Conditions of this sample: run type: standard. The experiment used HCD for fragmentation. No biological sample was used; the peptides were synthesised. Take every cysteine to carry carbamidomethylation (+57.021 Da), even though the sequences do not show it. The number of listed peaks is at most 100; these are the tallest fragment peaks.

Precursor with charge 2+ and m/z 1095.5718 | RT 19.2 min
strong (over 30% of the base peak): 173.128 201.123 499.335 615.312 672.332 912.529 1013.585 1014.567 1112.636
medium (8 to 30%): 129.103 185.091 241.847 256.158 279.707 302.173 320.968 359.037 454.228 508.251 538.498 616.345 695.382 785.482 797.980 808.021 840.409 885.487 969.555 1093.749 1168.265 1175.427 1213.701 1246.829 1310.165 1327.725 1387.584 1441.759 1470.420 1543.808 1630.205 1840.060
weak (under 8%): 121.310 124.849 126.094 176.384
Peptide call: TVTTSGTTNNTVTPTSQPVRK, high
Elemental formula: C90H156N28O35; Precursor neutral mass: 2189.129 Da; Stretches of unproven order: T1-V2, T4-T8, P14-Q17, P18-K21
Interpreted peaks:
m/z 912.529: y8
m/z 1013.585: y9
m/z 173.128: a2
m/z 201.123: b2
m/z 499.335: y4
m/z 1112.636: y10
m/z 1213.701: y11
m/z 1441.759: y13
m/z 1327.725: y12
m/z 302.173: b3
m/z 129.103: y1-H2O